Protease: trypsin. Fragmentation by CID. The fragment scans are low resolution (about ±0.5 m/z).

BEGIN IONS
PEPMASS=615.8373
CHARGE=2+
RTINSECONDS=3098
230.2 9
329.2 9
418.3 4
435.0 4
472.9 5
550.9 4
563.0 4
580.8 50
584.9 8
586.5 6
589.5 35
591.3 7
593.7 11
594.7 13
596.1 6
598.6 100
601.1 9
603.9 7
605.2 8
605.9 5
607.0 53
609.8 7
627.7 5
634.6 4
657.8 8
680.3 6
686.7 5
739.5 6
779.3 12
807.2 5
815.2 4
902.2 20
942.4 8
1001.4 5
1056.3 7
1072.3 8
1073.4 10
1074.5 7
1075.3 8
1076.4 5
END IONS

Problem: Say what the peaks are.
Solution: 607.0 prec-H2O²⁺ | 902.2 y7 | 779.3 b5 | 329.2 b1 | 942.4 b6 | 1056.3 b7 | 680.3 b4 | 435.0 y3-NH3 | 815.2 y6

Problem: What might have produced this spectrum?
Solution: [TMT6plex]-VSYTVYNR
P(correct): 0.99
Competing matches: none found

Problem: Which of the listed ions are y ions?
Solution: y6 and y7.

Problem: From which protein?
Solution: Autophagy-related protein 13 (Atg13, Q91YI1), residues 113 to 120.

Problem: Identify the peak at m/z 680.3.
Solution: The peak at m/z 680.3 belongs to b4, i.e. the first 4 residues (VSYT), charge 1+.

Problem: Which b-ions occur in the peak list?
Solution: b1, b4, b5, b6 and b7.